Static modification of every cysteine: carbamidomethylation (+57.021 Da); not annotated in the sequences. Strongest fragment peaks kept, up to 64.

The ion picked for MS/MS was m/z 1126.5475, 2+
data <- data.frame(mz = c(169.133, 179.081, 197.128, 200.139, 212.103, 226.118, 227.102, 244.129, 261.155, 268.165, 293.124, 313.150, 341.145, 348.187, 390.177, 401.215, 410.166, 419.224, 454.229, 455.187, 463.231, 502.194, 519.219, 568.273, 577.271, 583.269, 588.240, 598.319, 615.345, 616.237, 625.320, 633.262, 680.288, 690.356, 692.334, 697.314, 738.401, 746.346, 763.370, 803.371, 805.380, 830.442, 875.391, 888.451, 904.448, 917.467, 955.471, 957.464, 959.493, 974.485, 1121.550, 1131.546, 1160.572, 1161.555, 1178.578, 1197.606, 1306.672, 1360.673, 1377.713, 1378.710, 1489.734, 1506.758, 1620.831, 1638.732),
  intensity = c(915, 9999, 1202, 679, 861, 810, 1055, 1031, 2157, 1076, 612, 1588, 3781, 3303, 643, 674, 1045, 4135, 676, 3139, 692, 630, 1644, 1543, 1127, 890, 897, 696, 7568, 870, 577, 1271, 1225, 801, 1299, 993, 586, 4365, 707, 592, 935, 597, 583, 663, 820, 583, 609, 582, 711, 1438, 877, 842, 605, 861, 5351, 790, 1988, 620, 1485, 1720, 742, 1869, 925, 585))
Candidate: no peptide assigned
Measured neutral mass: 2251.080 Da

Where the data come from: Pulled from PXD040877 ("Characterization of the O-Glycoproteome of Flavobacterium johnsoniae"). The sample is from Flavobacterium johnsoniae UW101. Experimental condition: strain: UW101; extract: SDS-PAGE gel bands, trypsin digest. The protein sample was treated with trypsin for digestion. What were the spectra measured on? Orbitrap Fusion Lumos.